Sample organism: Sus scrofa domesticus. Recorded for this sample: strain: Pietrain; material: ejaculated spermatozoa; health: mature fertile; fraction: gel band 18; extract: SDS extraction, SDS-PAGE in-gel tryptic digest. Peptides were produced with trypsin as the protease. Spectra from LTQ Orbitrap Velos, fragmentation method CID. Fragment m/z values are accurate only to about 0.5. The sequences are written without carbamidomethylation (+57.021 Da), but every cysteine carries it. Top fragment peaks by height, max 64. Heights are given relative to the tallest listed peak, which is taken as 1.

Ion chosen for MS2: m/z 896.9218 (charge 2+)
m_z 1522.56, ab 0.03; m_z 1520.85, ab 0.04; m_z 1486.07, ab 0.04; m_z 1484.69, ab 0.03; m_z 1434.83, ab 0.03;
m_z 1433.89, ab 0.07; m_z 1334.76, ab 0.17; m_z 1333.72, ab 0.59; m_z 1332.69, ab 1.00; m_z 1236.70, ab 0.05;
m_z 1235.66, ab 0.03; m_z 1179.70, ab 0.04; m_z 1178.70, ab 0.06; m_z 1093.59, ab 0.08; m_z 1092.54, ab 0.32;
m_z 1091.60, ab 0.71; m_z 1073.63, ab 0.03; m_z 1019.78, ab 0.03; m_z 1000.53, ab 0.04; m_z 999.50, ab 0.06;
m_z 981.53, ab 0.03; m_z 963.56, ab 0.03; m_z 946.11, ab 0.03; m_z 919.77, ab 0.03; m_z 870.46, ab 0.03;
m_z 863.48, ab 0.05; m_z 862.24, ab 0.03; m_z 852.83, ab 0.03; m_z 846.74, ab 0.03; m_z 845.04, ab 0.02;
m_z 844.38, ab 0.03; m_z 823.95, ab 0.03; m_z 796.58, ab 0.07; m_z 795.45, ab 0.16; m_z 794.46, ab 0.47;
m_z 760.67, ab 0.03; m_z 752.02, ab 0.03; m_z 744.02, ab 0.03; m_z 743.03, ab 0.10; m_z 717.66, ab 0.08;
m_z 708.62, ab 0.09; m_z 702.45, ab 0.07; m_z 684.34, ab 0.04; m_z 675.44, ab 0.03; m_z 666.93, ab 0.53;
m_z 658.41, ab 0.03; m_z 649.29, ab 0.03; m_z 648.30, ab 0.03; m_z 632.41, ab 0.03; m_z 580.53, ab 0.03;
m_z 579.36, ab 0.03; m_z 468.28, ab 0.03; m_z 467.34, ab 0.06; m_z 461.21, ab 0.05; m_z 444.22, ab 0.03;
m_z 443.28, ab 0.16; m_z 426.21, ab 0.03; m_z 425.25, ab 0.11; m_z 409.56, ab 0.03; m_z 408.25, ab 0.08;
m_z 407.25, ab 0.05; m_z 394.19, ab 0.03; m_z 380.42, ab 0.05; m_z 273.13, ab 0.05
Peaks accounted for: y3 467.34, y6 794.46, y9 1091.60, y10 1178.70, y11 1235.66, y12 1332.69, y12(2+) 666.93, y13 1433.89, y13(2+) 717.66, y14 1520.85, b3 273.13, b5 461.21, b8 702.45, b11 999.50, y4-NH3 579.36, y7-H2O 863.48, y9-H2O 1073.63, y13-H2O(2+) 708.62, b5-H2O 443.28, b8-H2O 684.34, b11-H2O 981.53, y6 iso1 795.45, b11 iso1 1000.53, y9 iso1 1092.54, y12 iso1 1333.72, y13 iso1 1434.83
Interpretation: NSASTPGSPLSPTEYER
Reliability: high
Modified residues: none; Formula: C75H117N21O30; Calculated monoisotopic mass: 1791.8275 Da; Intensity explained: 75%; Bonds covered: 8 of 16; Observed mass: 1791.829 Da; Specificity: one end was not made by the enzyme; Order taken from the database: N1-A3, P9-S11, P12-E14, Y15-R17